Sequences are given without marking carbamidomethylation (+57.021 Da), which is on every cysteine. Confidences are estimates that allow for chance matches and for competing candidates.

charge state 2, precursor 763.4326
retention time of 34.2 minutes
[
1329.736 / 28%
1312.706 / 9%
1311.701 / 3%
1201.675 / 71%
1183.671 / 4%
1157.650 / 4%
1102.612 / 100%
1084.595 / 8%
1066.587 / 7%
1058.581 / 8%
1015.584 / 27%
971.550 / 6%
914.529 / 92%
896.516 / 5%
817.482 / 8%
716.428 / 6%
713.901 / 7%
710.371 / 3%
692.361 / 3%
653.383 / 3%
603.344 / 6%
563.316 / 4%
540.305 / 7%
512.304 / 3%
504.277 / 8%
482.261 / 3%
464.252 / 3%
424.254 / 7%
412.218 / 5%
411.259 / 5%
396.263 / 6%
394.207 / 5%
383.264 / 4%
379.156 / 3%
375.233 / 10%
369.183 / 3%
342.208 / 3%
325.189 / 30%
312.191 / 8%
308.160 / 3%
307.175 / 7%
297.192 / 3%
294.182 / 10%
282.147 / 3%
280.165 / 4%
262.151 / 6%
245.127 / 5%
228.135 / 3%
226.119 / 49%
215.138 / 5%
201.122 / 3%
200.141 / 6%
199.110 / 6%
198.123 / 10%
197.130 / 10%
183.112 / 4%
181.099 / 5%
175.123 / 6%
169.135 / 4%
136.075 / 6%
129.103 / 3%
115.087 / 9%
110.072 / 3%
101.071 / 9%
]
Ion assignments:
- y10, 1102.61
- y8, 914.53
- y11, 1201.68
- internal PQ, 226.12
- b3, 325.19
- y12, 1329.74
- y9, 1015.58
- internal PTL-H2O, 294.18
- internal PQ-CO, 198.12
- b2, 197.13
- y3, 375.23
- y12-NH3, 1312.71
- imm(Q), 101.07
- y7, 817.48
- y4, 504.28
- y10-H2O, 1084.60
- internal PTL, 312.19
- b3-H2O, 307.18
- b4, 424.25
- internal PTLVE, 540.31
- y13^2+, 713.90
- y5, 603.34
- y2, 262.15
- internal QV-CO, 200.14
- a4, 396.26
- y6, 716.43
- y8-H2O, 896.52
- internal TL, 215.14
- internal PTLV, 411.26
- y2-NH3, 245.13
- internal PQVS, 412.22
- internal IS-H2O, 183.11
- a2, 169.14
- y11-H2O, 1183.67
- internal QV, 228.14
- a3, 297.19
- internal PTLVEI, 653.38
- internal IS, 201.12
- b7-NH3, 692.36
- b3-NH3, 308.16
First choice: VPQVSTPTLVEISR (high, 99%)
PTMs: none
Calculated monoisotopic mass: 1524.8512 Da
Error: -0.3 ppm
Backbone bonds with an ion: 12 of 13

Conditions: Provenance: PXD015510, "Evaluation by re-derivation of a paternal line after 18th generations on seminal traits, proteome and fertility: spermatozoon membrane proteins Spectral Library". This sample is of Oryctolagus cuniculus cuniculus origin. Sample conditions: strain: paternal line R; material: spermatozoa. Digest: trypsin. Recorded on TripleTOF 5600.